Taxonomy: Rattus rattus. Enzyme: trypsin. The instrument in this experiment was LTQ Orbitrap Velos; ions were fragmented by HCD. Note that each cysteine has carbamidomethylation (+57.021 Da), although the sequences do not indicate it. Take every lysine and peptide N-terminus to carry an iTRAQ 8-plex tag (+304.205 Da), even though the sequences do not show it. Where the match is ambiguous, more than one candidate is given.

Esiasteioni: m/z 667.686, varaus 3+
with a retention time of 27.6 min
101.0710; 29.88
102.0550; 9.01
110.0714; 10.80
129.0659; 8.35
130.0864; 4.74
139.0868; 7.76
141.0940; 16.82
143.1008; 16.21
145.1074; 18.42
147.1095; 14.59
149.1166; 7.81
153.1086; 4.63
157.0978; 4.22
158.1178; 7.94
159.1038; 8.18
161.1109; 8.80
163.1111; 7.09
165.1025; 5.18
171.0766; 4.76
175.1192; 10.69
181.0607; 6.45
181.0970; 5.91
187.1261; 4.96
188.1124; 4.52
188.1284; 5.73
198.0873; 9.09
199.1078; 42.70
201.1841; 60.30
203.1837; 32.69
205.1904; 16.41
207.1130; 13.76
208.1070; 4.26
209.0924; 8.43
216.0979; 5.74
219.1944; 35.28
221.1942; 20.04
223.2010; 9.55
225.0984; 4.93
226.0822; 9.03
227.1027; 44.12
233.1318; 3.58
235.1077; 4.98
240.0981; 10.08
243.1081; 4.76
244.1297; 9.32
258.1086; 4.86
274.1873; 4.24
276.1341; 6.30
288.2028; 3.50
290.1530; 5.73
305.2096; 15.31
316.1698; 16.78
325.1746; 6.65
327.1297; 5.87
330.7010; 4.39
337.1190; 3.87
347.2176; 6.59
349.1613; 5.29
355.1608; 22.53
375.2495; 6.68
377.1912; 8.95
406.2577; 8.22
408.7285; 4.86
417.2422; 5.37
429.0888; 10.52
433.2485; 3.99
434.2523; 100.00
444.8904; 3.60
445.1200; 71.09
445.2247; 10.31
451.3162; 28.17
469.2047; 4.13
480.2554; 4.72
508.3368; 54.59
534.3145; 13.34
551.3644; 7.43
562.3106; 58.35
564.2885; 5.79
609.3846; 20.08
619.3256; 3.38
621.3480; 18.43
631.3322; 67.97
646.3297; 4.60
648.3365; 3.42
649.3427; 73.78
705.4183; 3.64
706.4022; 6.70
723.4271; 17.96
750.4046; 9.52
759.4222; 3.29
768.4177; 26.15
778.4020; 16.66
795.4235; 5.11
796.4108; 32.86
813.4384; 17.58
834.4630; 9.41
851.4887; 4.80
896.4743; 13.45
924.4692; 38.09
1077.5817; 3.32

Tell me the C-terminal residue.
Lysine (K).

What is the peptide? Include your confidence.
EQSFQPEQNTGK
Est. probability: 99%
Could also be: none in contention

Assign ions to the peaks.
y1 +K at 451.32, y2 +G at 508.34, y3 +T at 609.38, y4 +N at 723.43, y5 +Q at 851.49, y7 +PE at 1077.58, b1 +E at 434.25, b2 +Q at 562.31, b3 +S at 649.34, b4 +F at 796.41, b5 +Q at 924.47, y4-H2O at 705.42, y4-NH3 at 706.40, y5-NH3 at 834.46, y5-H2O++ at 417.24, b3-H2O at 631.33, b4-H2O at 778.40, a1 at 406.26, a2 at 534.31, a3 at 621.35, a4 at 768.42, a5 at 896.47, QPE internal at 355.16, PEQN internal at 469.20, imm. Q at 101.07, imm. E at 102.06, intact tag at 305.21

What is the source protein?
WD repeat-containing protein 18 (Wdr18, Q499N3, Rattus norvegicus), residues 252 to 263.